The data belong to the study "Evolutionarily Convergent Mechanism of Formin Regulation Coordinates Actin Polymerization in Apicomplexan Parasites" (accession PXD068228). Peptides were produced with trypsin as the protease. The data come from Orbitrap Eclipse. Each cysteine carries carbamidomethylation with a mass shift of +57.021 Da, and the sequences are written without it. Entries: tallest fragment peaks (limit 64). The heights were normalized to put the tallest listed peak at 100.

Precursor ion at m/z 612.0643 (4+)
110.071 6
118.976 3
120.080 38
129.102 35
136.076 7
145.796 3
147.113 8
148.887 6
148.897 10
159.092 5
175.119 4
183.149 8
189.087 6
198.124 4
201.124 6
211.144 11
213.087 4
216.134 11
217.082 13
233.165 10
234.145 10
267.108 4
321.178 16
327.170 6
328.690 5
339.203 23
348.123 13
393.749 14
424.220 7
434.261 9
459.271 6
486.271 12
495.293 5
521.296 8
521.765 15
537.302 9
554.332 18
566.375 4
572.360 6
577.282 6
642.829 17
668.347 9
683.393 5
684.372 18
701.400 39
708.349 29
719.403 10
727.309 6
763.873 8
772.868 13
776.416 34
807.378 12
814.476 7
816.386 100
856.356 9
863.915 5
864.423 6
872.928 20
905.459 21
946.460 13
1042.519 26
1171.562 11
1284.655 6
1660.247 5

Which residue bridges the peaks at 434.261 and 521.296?
The gap comes to 87.035. The residue that fits is serine (S), residue mass 87.032.

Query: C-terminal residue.
Residue: lysine (K).

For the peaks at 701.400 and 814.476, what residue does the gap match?
The residue mass of leucine or isoleucine (L/I) is 113.084, which matches the gap of 113.076.

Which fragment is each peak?
y1 = 147.113 | y2 = 234.145 | y3 = 321.178 | y4 = 434.261 | y5 = 521.296 | y7 = 719.403 | y8 = 776.416 | y9 = 905.459 | y10 = 1042.519 | y10(2+) = 521.765 | y11 = 1171.562 | y12 = 1284.655 | y12(2+) = 642.829 | y13(2+) = 708.349 | y14(2+) = 772.868 | y15(2+) = 816.386 | y16(2+) = 872.928 | y17(2+) = 946.460 | b2 = 216.134 | b5 = 554.332 | b6 = 701.400 | b7 = 814.476 | y1-H2O = 129.102 | y11-H2O(2+) = 577.282 | y15-H2O(2+) = 807.378 | b2-H2O = 198.124 | b5-NH3 = 537.302 | b6-H2O = 683.393 | b6-NH3 = 684.372 | int PL-CO = 183.149 | int TS = 189.087 | int IS = 201.124 | int PL = 211.144 | int SE = 217.082 | int EH = 267.108 | int PLQ = 339.203 | int SEM = 348.123 | int PLQF = 486.271 | H immonium = 110.071 | F immonium = 120.080

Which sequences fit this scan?
1) SKPLQFISEMLEHEGPTSLSSK	99%

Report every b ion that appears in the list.
b2, b5, b6 and b7.

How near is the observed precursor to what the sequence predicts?
The calculated m/z comes out at 612.0637, for an error of +1.0 ppm.

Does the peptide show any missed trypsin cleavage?
No missed sites.

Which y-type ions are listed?
y1, y2, y3, y4, y5, y7, y8, y9, y10, y11, y12, y13, y14, y15, y16 and y17.